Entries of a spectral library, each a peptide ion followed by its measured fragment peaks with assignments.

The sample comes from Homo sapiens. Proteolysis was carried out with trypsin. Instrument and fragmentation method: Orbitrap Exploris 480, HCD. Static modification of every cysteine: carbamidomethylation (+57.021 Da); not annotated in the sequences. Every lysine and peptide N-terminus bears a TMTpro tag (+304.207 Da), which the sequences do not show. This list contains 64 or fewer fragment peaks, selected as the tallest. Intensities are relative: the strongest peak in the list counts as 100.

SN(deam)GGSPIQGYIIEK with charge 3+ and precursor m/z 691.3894
1. mz 693.447 intens 100 [y3]
2. mz 708.349 intens 95 [b5]
3. mz 580.363 intens 90 [y2]
4. mz 552.287 intens 84
5. mz 451.320 intens 73 [y1]
6. mz 918.485 intens 47 [b7]
7. mz 136.076 intens 41 [imm Y]
8. mz 806.534 intens 37 [y4]
9. mz 339.203 intens 24 [internal PIQ]
10. mz 1103.566 intens 23 [b9]
11. mz 394.199 intens 20
12. mz 183.149 intens 18 [internal PI-CO]
13. mz 403.205 intens 17
14. mz 1026.620 intens 14 [y6]
15. mz 621.318 intens 12 [b4]
16. mz 186.087 intens 12 [internal QG]
17. mz 1266.637 intens 12 [b10]
18. mz 735.403 intens 11
19. mz 523.775 intens 11
20. mz 1046.541 intens 11 [b8]
21. mz 459.747 intens 11
22. mz 543.283 intens 10
23. mz 349.151 intens 9 [internal QGY]
24. mz 562.351 intens 9 [y2-H2O]
25. mz 890.490 intens 8 [a7]
26. mz 199.181 intens 8
27. mz 680.353 intens 8 [a5]
28. mz 681.368 intens 8
29. mz 1267.622 intens 8 [b10+i]
30. mz 543.778 intens 8
31. mz 752.412 intens 8
32. mz 507.273 intens 7 [b2]
33. mz 633.819 intens 7
34. mz 396.225 intens 7 [internal PIQG]
35. mz 969.596 intens 6 [y5]
36. mz 211.144 intens 6 [internal PI]
37. mz 321.156 intens 6
38. mz 230.171 intens 6
39. mz 674.349 intens 6
40. mz 159.092 intens 6
41. mz 305.214 intens 6 [tag ion]
42. mz 345.673 intens 6
43. mz 120.081 intens 5
44. mz 673.328 intens 5
45. mz 334.176 intens 5 [internal GYI]
46. mz 823.449 intens 5
47. mz 921.490 intens 5
48. mz 249.160 intens 5
49. mz 531.292 intens 5
50. mz 604.376 intens 5
51. mz 147.101 intens 4
52. mz 303.146 intens 4
53. mz 388.288 intens 4
54. mz 514.270 intens 4
55. mz 221.092 intens 4 [internal GY]
56. mz 529.775 intens 4
57. mz 193.097 intens 4 [internal GY-CO]
58. mz 418.299 intens 4
59. mz 566.351 intens 4
60. mz 617.302 intens 4
61. mz 517.369 intens 4
62. mz 228.171 intens 4
63. mz 354.679 intens 4
64. mz 876.411 intens 4
Est. probability: 98%

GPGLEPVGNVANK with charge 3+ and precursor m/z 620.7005
1. mz 758.438 intens 100 [b5]
2. mz 636.401 intens 57 [y3]
3. mz 565.364 intens 34 [y2]
4. mz 629.396 intens 25 [b4]
5. mz 451.320 intens 19 [y1]
6. mz 368.193 intens 18 [internal PVGN]
7. mz 169.134 intens 15 [internal PV-CO]
8. mz 114.055 intens 15
9. mz 1084.661 intens 14
10. mz 516.312 intens 13 [b3]
11. mz 602.308 intens 13
12. mz 1079.649 intens 12
13. mz 254.150 intens 11 [internal PVG]
14. mz 612.850 intens 11
15. mz 1083.662 intens 10
16. mz 1082.655 intens 10
17. mz 197.129 intens 9 [internal PV]
18. mz 906.531 intens 9 [y6]
19. mz 467.262 intens 9 [internal PVGNV]
20. mz 954.562 intens 8 [b7]
21. mz 305.215 intens 7 [tag ion]
22. mz 428.250 intens 7
23. mz 551.831 intens 7 [y8^2]
24. mz 172.072 intens 7 [internal GN]
25. mz 362.235 intens 7 [b1]
26. mz 418.297 intens 6
27. mz 730.448 intens 6 [a5]
28. mz 757.437 intens 6
29. mz 1011.584 intens 6 [b8]
30. mz 735.470 intens 6 [y4]
31. mz 879.404 intens 6
32. mz 379.723 intens 5
33. mz 230.171 intens 5
34. mz 1078.652 intens 5
35. mz 601.401 intens 5 [a4]
36. mz 1125.620 intens 5 [b9]
37. mz 388.289 intens 5
38. mz 543.317 intens 5 [y8-NH3^2]
39. mz 271.140 intens 5 [internal VGN]
40. mz 186.124 intens 4
41. mz 147.101 intens 4
42. mz 822.488 intens 4
43. mz 869.399 intens 4
44. mz 323.172 intens 4
45. mz 180.079 intens 4
46. mz 315.202 intens 4
47. mz 548.342 intens 4 [y2-NH3]
48. mz 635.403 intens 3
49. mz 889.510 intens 3 [y6-NH3]
50. mz 340.198 intens 3
51. mz 233.181 intens 3
52. mz 226.156 intens 3
53. mz 598.988 intens 3
54. mz 849.508 intens 3 [y5]
55. mz 136.076 intens 3
56. mz 226.120 intens 3
57. mz 592.345 intens 3
58. mz 611.881 intens 3
59. mz 855.489 intens 3 [b6]
60. mz 369.190 intens 3 [internal PVGN+i]
61. mz 611.377 intens 3 [b4-H2O]
62. mz 227.104 intens 2 [internal EP]
63. mz 141.103 intens 2
64. mz 580.366 intens 2
Est. probability: 99%